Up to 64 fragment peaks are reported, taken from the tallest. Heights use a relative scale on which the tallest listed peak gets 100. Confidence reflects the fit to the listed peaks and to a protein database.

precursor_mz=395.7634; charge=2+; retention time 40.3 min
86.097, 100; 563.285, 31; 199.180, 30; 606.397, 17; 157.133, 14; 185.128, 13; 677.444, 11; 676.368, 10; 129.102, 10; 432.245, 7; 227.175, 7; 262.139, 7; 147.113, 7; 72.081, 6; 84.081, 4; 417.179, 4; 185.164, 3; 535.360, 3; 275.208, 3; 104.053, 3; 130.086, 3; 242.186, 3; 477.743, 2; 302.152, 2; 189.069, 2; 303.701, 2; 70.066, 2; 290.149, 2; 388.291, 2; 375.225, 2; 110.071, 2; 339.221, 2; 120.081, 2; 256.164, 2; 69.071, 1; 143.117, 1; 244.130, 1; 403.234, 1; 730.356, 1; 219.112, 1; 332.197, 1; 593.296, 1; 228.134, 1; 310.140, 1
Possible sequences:
* LAAFLKK (firm)
Theoretical neutral mass: 789.5113 Da | Matched intensity: 57% | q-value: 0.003 | Source protein: Small ribosomal subunit protein eS19 (RPS19, P39019) | Organism: Homo sapiens
Peak labels: 84.081 K-NH3 immonium | 86.097 L/I immonium | 120.081 F immonium | 129.102 y1-H2O | 130.086 y1-NH3 | 147.113 y1 | 157.133 a2 | 185.128 b2 | 219.112 int(AF) | 242.186 int(LK) | 256.164 b3 | 275.208 y2 | 290.149 int(AAF) | 303.701 y5++ | 332.197 int(AFL) | 339.221 y6++ | 388.291 y3 | 403.234 b4 | 535.360 y4 | 606.397 y5

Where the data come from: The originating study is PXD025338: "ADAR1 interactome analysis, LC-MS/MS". Sample from Homo sapiens. Experimental condition: strain: HEK-293T; material: cells. Proteolysis was carried out with trypsin. Precursors were fragmented using HCD; instrument: Q Exactive.